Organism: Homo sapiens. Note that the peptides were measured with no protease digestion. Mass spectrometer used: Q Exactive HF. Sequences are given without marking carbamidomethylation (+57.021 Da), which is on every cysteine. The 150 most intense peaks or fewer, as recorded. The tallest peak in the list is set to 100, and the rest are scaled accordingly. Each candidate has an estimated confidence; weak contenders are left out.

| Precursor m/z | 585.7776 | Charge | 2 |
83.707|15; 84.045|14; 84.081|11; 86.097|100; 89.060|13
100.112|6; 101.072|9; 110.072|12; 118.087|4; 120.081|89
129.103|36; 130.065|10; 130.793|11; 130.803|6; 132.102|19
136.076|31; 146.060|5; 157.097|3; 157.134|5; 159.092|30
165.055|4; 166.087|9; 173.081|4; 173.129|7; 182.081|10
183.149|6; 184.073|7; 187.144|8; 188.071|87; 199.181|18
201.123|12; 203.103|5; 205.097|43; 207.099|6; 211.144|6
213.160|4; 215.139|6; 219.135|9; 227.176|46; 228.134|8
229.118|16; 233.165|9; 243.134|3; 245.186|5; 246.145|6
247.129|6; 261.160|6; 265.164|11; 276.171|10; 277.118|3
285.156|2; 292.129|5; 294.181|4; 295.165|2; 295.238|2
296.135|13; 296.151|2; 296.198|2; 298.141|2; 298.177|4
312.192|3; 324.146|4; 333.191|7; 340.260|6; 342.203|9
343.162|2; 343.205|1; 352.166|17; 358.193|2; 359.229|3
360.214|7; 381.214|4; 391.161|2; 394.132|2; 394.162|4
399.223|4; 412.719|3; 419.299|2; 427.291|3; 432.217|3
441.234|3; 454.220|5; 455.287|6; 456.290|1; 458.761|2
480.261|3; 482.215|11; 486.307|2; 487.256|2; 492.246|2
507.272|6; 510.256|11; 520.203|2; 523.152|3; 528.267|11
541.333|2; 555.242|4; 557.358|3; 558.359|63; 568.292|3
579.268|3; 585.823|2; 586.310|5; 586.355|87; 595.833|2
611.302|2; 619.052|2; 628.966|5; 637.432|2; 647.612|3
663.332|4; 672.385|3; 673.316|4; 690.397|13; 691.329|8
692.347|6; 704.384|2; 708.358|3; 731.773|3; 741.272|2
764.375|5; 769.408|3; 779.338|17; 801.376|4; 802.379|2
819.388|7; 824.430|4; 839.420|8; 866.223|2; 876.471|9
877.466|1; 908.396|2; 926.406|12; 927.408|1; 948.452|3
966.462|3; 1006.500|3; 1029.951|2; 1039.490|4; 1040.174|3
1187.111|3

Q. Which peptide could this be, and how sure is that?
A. {"SPITEYQFW": "firm"}

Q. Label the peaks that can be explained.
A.
imm E-H2O	84.05
imm L/I	86.10
imm Q	101.07
imm F	120.08
imm Y	136.08
a2+	157.10
imm W	159.09
y1+	205.10
internal-PIT-H2O	294.18
b3+	298.18
internal-PIT	312.19
y2+	352.17
b4-H2O+	381.21
internal-TEY	394.16
b4+	399.22
internal-PITE	441.23
b5-H2O+	510.26
b5+	528.27
a6+	663.33
b6-H2O+	673.32
b6+	691.33
b7-H2O+	801.38
b7-H2O+ 13C	802.38
b7+	819.39
b8-H2O+	948.45
b8+	966.46
Probable co-eluting peptide: SAHWPIFKW, charge 2, m/z 586.31; its peaks: b3+ 296.14, y2+ 333.19, y3+ 480.26, b4+ 482.22, b5+ 579.27, y5+ 690.40, b6+ 692.35, b7+ 839.42